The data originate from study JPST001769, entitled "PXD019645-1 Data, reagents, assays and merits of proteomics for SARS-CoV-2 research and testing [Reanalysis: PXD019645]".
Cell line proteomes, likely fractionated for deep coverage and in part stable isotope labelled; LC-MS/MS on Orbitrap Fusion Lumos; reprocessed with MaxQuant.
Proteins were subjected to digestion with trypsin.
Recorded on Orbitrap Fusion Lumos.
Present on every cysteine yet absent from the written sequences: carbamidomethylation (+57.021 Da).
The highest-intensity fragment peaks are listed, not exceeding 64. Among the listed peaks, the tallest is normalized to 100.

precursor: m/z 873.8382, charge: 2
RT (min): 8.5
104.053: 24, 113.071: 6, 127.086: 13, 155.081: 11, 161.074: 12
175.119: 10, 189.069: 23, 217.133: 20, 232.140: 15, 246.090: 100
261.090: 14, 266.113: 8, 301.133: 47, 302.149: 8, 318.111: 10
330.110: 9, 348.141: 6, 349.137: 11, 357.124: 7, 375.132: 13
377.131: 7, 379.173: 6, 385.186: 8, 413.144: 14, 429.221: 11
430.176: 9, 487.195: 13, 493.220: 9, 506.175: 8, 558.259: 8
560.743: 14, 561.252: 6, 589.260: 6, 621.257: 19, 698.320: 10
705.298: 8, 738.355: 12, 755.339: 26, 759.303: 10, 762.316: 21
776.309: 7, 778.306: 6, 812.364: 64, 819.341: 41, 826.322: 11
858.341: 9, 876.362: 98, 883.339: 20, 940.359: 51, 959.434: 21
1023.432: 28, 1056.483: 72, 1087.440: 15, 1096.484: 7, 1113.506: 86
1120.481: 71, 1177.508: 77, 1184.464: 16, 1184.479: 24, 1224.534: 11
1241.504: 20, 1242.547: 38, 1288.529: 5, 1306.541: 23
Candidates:
#1 MGGMEGPFGGGM(ox)ENM(ox)GR (prob. 99%)
Monoisotopic mass: 1745.6630 Da
Mass error: -0.6 ppm
Share of listed intensity explained: 57%
Bonds covered: 13 of 16
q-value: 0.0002
Neutral mass: 1745.662 Da
Fragment ions:
immonium M	104.05
a2	161.07
y1	175.12
b2	189.07
y2	232.14
b3	246.09
internal GPF	302.15
internal GME	318.11
a4	349.14
internal GGME	375.13
b4	377.13
y3	379.17
y4-CH4SO	429.22
y4	493.22
b5	506.18
y5-CH4SO	558.26
y12-CH4SO²⁺	589.26
y12²⁺	621.26
y6-CH4SO	705.30
y7-CH4SO	762.32
y8-CH4SO	819.34
y7	826.32
y9-CH4SO	876.36
y8	883.34
y9	940.36
y10-CH4SO	1023.43
y10	1087.44
y11-CH4SO	1120.48
y12-CH4SO	1177.51
y11	1184.48
y12	1241.50
y13-CH4SO	1306.54